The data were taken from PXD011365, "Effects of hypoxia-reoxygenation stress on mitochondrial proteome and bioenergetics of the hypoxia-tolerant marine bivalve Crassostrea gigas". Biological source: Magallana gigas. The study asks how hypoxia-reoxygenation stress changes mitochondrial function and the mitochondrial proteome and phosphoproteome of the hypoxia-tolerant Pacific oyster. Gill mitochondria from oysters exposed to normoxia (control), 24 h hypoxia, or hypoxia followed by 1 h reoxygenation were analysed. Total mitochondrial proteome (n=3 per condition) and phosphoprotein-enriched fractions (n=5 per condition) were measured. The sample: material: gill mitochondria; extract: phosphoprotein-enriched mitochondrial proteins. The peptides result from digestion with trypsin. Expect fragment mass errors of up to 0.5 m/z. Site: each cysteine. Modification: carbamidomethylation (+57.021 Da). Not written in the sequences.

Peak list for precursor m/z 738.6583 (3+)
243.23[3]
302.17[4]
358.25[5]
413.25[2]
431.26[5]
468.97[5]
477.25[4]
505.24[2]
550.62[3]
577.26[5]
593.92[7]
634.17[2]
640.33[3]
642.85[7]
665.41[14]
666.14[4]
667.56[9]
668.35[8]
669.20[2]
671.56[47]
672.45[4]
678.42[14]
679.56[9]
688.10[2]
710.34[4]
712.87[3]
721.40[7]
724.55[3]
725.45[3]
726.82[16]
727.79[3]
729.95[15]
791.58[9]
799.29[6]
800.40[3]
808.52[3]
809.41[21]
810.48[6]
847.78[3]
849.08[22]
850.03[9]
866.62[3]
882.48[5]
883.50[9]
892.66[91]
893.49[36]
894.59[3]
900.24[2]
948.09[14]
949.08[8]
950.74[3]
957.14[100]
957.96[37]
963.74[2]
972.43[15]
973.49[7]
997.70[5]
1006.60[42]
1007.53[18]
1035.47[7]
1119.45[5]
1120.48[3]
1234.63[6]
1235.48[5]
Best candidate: SDVESDTFFSYKEENFNR
Certainty: 99%
Competing matches: none
Mods: none; Formula: C97H136N24O36; Monoisotopic mass: 2212.9549 Da; Mass error: -0.8 ppm; Matched intensity: 52%; Cleavages seen: 8 of 17; Species: Magallana gigas; Measured neutral mass: 2212.953 Da
Annotated peaks:
302.17	b3
413.25	b4-H2O
431.26	b4
593.92	y9++
665.41	y16-H2O+++
667.56	y10++
671.56	y16+++
791.58	y12++
808.52	y6
849.08	y13++
883.50	y14-H2O++
892.66	y14++
948.09	y15-H2O++
957.14	y15++
1006.60	y16++